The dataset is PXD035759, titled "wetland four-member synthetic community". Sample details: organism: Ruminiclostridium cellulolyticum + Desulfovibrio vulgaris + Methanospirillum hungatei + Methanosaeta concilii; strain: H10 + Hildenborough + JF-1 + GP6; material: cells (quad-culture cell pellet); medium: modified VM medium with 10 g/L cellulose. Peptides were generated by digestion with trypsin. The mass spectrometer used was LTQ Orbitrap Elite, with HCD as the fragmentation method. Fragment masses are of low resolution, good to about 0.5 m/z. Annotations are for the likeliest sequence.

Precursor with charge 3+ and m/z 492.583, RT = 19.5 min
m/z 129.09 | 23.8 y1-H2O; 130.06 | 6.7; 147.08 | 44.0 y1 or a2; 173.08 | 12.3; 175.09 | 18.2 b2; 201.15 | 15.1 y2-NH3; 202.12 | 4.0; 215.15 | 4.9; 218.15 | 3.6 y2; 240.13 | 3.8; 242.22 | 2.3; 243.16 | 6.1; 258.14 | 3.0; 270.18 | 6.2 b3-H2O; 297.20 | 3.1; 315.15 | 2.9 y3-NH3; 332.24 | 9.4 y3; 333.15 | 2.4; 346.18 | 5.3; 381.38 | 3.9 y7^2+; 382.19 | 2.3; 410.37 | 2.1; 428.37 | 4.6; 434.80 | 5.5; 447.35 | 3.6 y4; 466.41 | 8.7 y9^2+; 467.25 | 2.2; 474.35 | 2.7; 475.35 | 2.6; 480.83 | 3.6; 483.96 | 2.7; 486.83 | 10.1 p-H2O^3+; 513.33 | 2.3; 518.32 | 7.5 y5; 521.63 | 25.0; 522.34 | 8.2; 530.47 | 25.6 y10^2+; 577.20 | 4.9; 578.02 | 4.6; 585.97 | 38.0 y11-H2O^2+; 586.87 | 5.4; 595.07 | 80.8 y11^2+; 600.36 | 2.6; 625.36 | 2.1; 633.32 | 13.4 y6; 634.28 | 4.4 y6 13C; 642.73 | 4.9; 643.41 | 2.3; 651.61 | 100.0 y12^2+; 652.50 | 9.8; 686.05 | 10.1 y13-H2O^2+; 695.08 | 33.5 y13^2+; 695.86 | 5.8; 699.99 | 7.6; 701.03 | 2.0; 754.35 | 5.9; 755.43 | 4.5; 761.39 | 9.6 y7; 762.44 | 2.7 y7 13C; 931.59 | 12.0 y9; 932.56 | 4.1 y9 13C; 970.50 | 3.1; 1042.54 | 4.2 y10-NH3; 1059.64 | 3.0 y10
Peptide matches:
- SSIEQGLKDADNAK, probability 99%
Modified residues: none; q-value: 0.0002; Taxon: Ruminiclostridium cellulolyticum; Precursor neutral mass: 1474.727 Da; Stretches of unproven order: G6-L7, A13-K14